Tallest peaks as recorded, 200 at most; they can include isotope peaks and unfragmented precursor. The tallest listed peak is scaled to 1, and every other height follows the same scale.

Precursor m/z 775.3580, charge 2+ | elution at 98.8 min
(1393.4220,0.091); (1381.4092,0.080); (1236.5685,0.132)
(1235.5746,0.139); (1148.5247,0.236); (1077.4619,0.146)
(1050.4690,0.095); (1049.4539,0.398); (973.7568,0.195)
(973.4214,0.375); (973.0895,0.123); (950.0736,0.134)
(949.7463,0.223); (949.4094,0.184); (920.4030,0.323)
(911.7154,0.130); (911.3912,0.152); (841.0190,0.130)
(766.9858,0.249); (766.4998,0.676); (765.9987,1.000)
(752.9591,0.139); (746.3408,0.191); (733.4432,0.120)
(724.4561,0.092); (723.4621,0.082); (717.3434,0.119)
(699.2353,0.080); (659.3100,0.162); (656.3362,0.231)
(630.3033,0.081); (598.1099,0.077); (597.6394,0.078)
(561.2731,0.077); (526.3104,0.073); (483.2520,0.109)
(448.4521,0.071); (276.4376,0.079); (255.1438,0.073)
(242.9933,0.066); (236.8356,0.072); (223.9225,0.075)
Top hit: SGVASVESSSGEAFHV
Chance of being right: 99%
Competing matches: none in contention
Chemical formula: C65H100N18O26; Calculated monoisotopic mass: 1548.7056 Da; Share of listed intensity explained: 25%; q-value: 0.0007; Taxon: Bos taurus; Neutral mass: 1548.701 Da
Explained peaks:
1049.4539,y10
920.4030,y9
1148.5247,y11
746.3408,y7
659.3100,y6
1077.4619,b12
717.3434,b8
483.2520,b6-H2O
630.3033,b7
255.1438,y2

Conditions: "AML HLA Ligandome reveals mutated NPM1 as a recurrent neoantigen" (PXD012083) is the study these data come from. Derived from Homo sapiens. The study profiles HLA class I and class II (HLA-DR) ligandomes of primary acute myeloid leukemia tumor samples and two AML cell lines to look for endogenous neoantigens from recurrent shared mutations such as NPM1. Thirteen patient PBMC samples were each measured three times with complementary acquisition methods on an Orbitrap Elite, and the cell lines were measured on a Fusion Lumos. Experimental condition: material: peripheral blood mononuclear cells; clinical group: acute myeloid leukemia; extract: HLA-bound peptides (immunoprecipitation). Peptides analyzed as is, no protease digest. Note that fragmentation was by CID.